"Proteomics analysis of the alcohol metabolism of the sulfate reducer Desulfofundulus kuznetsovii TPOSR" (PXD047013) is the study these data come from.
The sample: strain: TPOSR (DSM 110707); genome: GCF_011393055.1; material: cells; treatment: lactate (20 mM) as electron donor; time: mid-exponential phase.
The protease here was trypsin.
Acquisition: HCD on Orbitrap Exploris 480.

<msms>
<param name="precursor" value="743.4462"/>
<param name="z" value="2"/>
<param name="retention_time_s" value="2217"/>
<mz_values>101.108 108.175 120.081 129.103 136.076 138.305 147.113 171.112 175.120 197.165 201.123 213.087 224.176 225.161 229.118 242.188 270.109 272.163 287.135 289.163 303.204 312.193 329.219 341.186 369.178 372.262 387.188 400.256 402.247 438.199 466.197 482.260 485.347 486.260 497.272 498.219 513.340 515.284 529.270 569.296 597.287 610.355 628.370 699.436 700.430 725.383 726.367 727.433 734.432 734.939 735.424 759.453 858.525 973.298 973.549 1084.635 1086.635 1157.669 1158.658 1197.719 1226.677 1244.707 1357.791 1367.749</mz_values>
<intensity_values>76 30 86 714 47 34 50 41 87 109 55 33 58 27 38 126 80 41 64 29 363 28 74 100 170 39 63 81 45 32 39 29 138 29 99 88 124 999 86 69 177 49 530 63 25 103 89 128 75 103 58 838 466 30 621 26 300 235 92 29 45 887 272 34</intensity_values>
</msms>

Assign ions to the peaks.
y1+ +R (175.120), y2+ +N (289.163), y3+ +L (402.247), y6+ +PFL (759.453), y7+ +V (858.525), y8+ +D (973.549), y9+ +I (1086.635), y10+ +A (1157.669), y11+ +S (1244.707), y12+ +L (1357.791), b2+ +KL (242.188), b3+ +S (329.219), b4+ +A (400.256), b5+ +I (513.340), b6+ +D (628.370), b7+ +V (727.433), b10+ +PFL (1084.635), b11+ +L (1197.719), y11-H2O+ (1226.677), b2-H2O+ (224.176), b2-NH3+ (225.161), b3-NH3+ (312.193), b6-H2O+ (610.355), a1+ (101.108), a4+ (372.262), a5+ (485.347), parent-H2O++ (734.432), parent-NH3++ (734.939), int(LS) (201.123), int(ID) (229.118), int(LSA) (272.163), int(SAID) (387.188), F immonium (120.081)

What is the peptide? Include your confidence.
KLSAIDVPFLLNR
Estimated confidence: 0.99

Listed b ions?
b2, b3, b4, b5, b6, b7, b10 and b11.

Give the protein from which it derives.
HD/PDEase domain-containing protein (SAMN02745219_00602, A0A1M6C5E8, Desulfofundulus thermosubterraneus), residues 126 to 138.